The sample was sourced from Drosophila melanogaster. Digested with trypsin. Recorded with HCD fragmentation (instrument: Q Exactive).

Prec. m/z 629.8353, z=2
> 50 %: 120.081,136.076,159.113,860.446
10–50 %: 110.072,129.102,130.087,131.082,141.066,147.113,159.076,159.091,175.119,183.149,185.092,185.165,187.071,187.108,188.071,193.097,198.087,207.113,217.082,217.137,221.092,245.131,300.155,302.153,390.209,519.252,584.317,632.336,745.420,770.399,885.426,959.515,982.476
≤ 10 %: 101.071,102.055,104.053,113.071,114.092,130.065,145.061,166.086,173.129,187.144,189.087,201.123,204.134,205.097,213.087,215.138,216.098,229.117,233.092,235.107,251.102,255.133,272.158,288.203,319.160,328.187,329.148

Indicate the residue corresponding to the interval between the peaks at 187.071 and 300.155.
Taking the difference yields 113.084, in agreement with leucine or isoleucine (L/I), residue mass 113.084.

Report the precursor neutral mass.
1257.656 Da, calculated as (m/z − 1.00728) × 2.

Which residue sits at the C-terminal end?
Arginine (R).

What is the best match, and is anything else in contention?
{"DALVDIIESQR": "99%"}

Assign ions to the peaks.
y1+ 175.119, y3+ 390.209, y4+ 519.252, y5+ 632.336, y6+ 745.420, y7+ 860.446, y8+ 959.515, b2+ 187.071, b3+ 300.155, a2+ 159.076, a3+ 272.158, int. LVD 328.187, imm Q 101.071, imm E 102.055

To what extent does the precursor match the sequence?
Theoretical m/z 629.8355; mass error -0.3 ppm.